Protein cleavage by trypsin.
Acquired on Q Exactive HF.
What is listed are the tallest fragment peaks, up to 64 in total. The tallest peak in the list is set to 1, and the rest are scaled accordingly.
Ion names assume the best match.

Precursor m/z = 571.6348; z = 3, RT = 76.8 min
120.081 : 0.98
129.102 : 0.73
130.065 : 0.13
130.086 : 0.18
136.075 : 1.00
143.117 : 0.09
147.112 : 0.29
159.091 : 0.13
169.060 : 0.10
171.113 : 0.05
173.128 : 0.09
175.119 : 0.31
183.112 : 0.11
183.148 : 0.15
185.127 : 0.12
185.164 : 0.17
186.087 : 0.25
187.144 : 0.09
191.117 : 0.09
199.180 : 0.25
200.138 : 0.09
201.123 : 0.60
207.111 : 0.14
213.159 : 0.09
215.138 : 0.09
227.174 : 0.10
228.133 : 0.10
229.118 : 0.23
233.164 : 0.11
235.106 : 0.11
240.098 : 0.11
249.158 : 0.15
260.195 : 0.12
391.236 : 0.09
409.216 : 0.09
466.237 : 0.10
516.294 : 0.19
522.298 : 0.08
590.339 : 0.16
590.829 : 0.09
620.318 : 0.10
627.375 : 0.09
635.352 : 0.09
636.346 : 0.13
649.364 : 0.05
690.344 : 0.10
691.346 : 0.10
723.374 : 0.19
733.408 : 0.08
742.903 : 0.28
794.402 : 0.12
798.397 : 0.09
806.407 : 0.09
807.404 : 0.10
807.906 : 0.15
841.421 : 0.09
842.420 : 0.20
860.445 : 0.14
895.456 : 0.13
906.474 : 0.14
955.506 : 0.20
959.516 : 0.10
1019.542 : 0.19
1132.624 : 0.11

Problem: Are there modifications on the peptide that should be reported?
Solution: No modification to report.

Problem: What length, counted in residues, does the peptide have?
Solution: Peptide length = 16 residues.

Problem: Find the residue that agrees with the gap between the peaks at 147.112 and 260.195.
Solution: The observed gap, 113.083, agrees with the residue mass of leucine or isoleucine (L/I), 113.084.

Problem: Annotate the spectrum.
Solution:
mz,ion
147.112,y1
260.195,y2
391.236,y3
1019.542,y9
1132.624,y10
635.352,y11^2
807.404,y15^2
229.118,b2
129.102,y1-H2O
130.086,y1-NH3
798.397,y15-H2O^2
201.123,a2
409.216,internal-ASHL
807.906,y15^2 13C

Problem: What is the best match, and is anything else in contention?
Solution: VEGASHLLEEASVMLK
Estimated confidence: firm, 99%

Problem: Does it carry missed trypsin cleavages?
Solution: No missed cleavages.

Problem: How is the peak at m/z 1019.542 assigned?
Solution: The signal at m/z 1019.542 is annotated y9: the last 9 residues (LEEASVMLK), charge 1+.